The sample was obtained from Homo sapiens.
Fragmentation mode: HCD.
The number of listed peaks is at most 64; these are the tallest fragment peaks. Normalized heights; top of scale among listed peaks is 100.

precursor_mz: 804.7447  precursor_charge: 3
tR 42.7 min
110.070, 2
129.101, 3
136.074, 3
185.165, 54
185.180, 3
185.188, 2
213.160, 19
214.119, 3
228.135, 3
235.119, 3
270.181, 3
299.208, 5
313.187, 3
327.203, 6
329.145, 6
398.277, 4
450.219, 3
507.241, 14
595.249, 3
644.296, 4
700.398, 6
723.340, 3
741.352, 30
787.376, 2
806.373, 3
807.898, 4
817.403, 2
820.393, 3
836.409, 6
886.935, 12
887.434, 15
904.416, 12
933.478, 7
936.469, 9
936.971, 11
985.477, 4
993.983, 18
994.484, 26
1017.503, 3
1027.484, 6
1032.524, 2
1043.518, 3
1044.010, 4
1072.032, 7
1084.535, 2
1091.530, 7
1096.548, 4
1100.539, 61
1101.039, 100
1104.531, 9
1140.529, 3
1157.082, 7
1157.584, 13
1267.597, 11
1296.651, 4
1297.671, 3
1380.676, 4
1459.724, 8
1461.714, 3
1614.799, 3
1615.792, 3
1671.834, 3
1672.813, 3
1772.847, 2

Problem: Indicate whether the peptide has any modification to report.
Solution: Negative.

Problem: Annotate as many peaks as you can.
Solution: imm H (110.07), y1-H2O (129.10), imm Y (136.07), a2 (185.17), b2 (213.16), int(GGV) (214.12), int(LGG) (228.14), int(PH) (235.12), b3 (270.18), a4 (299.21), b4 (327.20), int(GGVD) (329.15), y4 (450.22), y5 (507.24), int(PHGSTD) (595.25), y6 (644.30), y7-H2O (723.34), y7 (741.35), y14(2+) (807.90), y15(2+) (836.41), y16(2+) (886.94), y16(2+) iso1 (887.43), y8 (904.42), y17(2+) (936.47), y17(2+) iso1 (936.97), y18-NH3(2+) (985.48), y18(2+) (993.98), y18(2+) iso1 (994.48), y9 (1017.50), y19(2+) (1043.52), y20(2+) (1072.03), y21-H2O(2+) (1091.53), y21(2+) (1100.54), y21(2+) iso1 (1101.04), y10 (1104.53), y22(2+) (1157.08), y22(2+) iso1 (1157.58), y11 (1267.60), y12 (1380.68), y14 (1614.80), y14 iso1 (1615.79), y16 (1772.85)

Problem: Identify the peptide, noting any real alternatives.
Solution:
#1 VLGGVDVTGPHLYSIYPHGSTDK	0.99

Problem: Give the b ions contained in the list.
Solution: b2, b3 and b4.

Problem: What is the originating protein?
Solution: Proteasome subunit beta type-7 (PSMB7, Q99436), residues 142 to 164.

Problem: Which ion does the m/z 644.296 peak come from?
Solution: At m/z 644.296 the ion is y6, which denotes the last 6 residues (HGSTDK), charge 1+.

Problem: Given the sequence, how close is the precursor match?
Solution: The computed m/z is 804.7447; the error is therefore +0.1 ppm.